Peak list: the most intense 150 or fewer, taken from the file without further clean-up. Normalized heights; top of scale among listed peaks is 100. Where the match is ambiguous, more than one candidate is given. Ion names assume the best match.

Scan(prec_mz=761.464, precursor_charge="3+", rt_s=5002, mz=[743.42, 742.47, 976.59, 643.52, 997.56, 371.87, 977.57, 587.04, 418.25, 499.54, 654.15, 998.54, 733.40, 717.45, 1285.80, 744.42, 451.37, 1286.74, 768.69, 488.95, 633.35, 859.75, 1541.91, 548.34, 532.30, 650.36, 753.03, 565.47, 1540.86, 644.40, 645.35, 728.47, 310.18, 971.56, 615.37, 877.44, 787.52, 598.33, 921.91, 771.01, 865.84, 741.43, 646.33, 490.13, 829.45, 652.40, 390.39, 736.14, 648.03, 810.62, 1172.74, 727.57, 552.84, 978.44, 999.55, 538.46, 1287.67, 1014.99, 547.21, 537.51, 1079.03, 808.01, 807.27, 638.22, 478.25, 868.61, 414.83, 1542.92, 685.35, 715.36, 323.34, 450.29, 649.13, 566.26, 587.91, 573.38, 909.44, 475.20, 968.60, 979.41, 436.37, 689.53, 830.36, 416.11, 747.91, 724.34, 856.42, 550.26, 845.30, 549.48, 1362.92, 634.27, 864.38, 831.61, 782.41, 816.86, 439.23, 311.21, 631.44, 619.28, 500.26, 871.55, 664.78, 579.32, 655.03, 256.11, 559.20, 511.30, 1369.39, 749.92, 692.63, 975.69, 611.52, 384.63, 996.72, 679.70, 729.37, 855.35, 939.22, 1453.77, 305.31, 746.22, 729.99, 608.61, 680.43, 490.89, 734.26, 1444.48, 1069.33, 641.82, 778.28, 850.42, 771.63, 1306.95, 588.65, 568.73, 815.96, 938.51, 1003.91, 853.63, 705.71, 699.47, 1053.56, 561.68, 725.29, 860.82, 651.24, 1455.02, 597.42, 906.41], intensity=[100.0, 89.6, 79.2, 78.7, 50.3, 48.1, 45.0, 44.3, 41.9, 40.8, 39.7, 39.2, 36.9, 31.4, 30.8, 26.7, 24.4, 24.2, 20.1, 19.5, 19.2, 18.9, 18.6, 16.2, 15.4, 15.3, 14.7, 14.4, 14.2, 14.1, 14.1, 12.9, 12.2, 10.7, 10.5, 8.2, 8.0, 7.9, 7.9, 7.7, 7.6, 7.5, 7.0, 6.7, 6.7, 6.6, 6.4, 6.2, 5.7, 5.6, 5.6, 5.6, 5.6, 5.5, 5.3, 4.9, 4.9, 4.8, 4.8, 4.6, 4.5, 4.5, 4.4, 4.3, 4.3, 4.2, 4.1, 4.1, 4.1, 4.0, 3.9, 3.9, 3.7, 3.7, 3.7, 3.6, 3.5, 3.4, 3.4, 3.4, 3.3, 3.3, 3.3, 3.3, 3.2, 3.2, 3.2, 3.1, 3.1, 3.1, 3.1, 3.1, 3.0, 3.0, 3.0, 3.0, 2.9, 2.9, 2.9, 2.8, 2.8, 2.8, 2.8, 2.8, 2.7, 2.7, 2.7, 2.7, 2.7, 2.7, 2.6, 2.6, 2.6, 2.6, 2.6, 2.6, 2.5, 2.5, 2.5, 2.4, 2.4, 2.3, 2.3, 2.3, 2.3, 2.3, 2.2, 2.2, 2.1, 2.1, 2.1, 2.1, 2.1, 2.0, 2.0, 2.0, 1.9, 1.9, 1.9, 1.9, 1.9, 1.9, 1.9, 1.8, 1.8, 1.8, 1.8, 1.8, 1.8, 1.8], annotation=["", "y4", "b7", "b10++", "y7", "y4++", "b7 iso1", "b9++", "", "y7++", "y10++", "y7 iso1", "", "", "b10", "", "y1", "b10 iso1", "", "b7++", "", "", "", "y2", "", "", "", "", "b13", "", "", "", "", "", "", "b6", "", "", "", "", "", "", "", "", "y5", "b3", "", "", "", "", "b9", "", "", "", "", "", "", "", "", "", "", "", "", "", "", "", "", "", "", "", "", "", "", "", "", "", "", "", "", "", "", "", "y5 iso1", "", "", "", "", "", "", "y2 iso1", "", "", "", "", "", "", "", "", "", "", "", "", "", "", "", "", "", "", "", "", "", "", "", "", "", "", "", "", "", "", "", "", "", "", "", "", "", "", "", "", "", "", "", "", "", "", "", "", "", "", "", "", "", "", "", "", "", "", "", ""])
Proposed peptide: (tmtpro)-TVFPGAVPVLPASPPPK(tmtpro)
Est. probability: 0.99
Formula: C97[13C]14H178N20[15N]4O26
Calculated mass: 2281.3695 Da
Share of listed intensity explained: 46%
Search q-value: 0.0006
Source protein: Epidermal growth factor receptor substrate 15-like 1 (EPS15L1, Q9UBC2)
Residues: 217-233
Species: Homo sapiens
Observed mass: 2281.370 Da
Residues the ladder does not order: T1-F3, P4-A6, P8-V9, P11-A12

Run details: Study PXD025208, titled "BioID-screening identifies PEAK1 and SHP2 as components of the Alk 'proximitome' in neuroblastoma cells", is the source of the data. Biological source: Homo sapiens. Conditions of this sample: strain: neuroblastoma cell line expressing inducible ALK-BirA*; material: cells; extract: streptavidin pull-down of biotinylated proteins. Peptides were generated by digestion with trypsin. Spectra were recorded on Orbitrap Fusion Lumos using CID fragmentation. Fragment tolerance: 0.5 m/z.